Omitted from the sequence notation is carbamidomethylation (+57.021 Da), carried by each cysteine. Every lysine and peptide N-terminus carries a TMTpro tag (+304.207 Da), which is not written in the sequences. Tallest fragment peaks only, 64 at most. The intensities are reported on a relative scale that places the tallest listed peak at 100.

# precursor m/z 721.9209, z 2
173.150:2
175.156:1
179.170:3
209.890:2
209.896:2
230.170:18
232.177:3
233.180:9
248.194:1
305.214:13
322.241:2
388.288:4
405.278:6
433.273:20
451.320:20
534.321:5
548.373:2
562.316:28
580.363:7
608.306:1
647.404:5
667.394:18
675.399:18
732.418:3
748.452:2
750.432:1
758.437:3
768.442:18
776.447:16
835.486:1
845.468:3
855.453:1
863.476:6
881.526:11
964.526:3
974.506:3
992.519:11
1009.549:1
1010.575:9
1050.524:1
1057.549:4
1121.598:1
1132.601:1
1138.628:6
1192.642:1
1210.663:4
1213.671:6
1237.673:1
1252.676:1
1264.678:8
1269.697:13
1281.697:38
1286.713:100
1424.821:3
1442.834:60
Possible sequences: {"QELTSEK": "99%"}
Formula: C50[13C]14H109N11[15N]4O21
Calculated monoisotopic mass: 1441.8274 Da
Bonds covered: 6 of 6
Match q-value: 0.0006
Residues whose order the peaks leave open: none
Peak annotations:
ion	m/z
y1	451.320
y2	580.363
y3	667.394
y4	768.442
y5	881.526
y6	1010.575
b1	433.273
b2	562.316
b3	675.399
b4	776.447
b5	863.476
b6	992.519
y4-H2O	750.432
b4-H2O	758.437
b5-H2O	845.468
b6-H2O	974.506
a1	405.278
a2	534.321
a3	647.404
a4	748.452
a5	835.486
a6	964.526
precursor	1442.834
tag ion	305.214

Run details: Sample species: Python bivittatus. Recorded for this sample: material: heart ventricle tissue; mixed: pooled feeding timepoints (TMT multiplex). Protease for the digest: trypsin. The mass spectrometer was Q Exactive HF-X. Charge deconvolution was applied to those fragments whose charge was readable.